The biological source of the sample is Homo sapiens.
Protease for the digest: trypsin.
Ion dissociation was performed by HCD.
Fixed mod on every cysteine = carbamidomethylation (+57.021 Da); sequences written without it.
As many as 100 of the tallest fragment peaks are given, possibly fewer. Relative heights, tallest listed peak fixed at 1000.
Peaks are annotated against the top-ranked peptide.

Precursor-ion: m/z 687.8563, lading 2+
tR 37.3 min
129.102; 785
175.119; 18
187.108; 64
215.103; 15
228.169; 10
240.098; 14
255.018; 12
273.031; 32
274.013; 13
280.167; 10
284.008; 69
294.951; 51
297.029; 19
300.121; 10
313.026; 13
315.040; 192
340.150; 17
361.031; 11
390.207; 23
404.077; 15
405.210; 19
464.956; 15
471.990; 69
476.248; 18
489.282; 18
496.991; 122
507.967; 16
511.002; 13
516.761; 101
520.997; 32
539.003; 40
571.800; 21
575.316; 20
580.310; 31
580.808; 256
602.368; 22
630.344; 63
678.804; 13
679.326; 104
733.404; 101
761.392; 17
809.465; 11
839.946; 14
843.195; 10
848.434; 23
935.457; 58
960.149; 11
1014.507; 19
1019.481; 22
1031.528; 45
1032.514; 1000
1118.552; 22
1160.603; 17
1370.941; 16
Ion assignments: 175.119: y(1), 187.108: a(2), 215.103: b(2), 228.169: int(VK), 300.121: int(PSN[Deamidated]), 390.207: y(3), 489.282: y(4), 516.761: y(9)++, 571.800: y(10)-H2O++, 580.808: y(10)++, 602.368: y(5), 630.344: y(11)++, 733.404: y(6), 848.434: y(7), 935.457: y(8), 1014.507: y(9)-H2O, 1032.514: y(9), 1160.603: y(10)
Candidates: {"DVKPSN[Deamidated]MLVNTR": 0.99}
PTMs: deamidation on N6 | Precursor error: +0.5 ppm | Backbone bonds with an ion: 10 of 11 | Taxon: Homo sapiens | Observed mass: 1373.698 Da